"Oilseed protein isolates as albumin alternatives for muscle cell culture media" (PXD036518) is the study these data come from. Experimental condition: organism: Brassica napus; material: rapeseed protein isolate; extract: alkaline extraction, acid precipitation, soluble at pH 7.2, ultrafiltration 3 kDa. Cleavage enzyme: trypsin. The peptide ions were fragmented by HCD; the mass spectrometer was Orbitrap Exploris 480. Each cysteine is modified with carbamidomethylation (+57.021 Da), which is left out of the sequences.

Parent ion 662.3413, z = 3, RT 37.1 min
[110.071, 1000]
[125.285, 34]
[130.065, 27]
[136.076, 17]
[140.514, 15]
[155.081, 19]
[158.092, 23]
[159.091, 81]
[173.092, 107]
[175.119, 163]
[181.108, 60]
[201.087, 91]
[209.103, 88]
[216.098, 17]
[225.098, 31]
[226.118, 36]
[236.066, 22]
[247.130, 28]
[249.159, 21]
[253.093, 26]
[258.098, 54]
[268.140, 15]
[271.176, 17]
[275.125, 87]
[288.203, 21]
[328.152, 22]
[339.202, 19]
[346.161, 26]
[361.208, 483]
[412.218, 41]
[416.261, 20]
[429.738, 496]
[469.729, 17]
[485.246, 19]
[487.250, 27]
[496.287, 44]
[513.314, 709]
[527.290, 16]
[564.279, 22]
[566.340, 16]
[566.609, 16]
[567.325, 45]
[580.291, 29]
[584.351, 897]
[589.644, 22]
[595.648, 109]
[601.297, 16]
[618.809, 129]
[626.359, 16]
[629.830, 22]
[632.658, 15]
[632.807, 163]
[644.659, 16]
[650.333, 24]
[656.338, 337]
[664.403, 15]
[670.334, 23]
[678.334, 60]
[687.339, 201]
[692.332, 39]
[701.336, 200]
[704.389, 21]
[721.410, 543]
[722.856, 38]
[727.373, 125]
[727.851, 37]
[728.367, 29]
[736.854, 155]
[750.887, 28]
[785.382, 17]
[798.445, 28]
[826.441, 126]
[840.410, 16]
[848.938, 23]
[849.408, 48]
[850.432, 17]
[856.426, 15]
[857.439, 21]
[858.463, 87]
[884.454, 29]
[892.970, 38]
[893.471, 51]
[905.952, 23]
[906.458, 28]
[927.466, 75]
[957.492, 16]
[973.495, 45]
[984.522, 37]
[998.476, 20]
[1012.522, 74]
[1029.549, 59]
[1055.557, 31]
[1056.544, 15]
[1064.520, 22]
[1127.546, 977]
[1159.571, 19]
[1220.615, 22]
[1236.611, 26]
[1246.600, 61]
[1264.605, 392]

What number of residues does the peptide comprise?
Length: 17 residues.

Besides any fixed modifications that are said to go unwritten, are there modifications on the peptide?
No modification to report.

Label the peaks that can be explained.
[(175.119, "y1"), (288.203, "y2"), (416.261, "y3"), (513.314, "y4"), (584.351, "y5"), (721.410, "y6"), (361.208, "y6^2"), (858.463, "y7"), (429.738, "y7^2"), (973.495, "y8"), (487.250, "y8^2"), (1159.571, "y9"), (580.291, "y9^2"), (629.830, "y10^2"), (750.887, "y12^2"), (892.970, "y15^2"), (595.648, "y15^3"), (957.492, "y16^2"), (201.087, "b2"), (485.246, "b5"), (727.373, "b7"), (826.441, "b8"), (1012.522, "b9"), (1127.546, "b10"), (564.279, "b10^2"), (1264.605, "b11"), (632.807, "b11^2"), (701.336, "b12^2"), (736.854, "b13^2"), (785.382, "b14^2"), (849.408, "b15^2"), (905.952, "b16^2"), (158.092, "y1-NH3"), (271.176, "y2-NH3"), (496.287, "y4-NH3"), (567.325, "y5-NH3"), (704.389, "y6-NH3"), (848.938, "y14-NH3^2"), (884.454, "y15-NH3^2"), (1246.600, "b11-H2O"), (692.332, "b12-H2O^2"), (727.851, "b13-H2O^2"), (840.410, "b15-H2O^2"), (173.092, "a2"), (798.445, "a8"), (984.522, "a9"), (1236.611, "a11"), (656.338, "prec-H2O^3"), (181.108, "int HA-CO"), (209.103, "int HA"), (225.098, "int DH-CO"), (226.118, "int PQ"), (247.130, "int HH-CO"), (253.093, "int DH"), (275.125, "int HH"), (339.202, "int PQL"), (346.161, "int HHA"), (110.071, "immonium H"), (159.091, "immonium W"), (893.471, "y15^2 iso1"), (906.458, "b16^2 iso1")]

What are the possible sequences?
AEAGRIEVWDHHAPQLR - near certain, 99%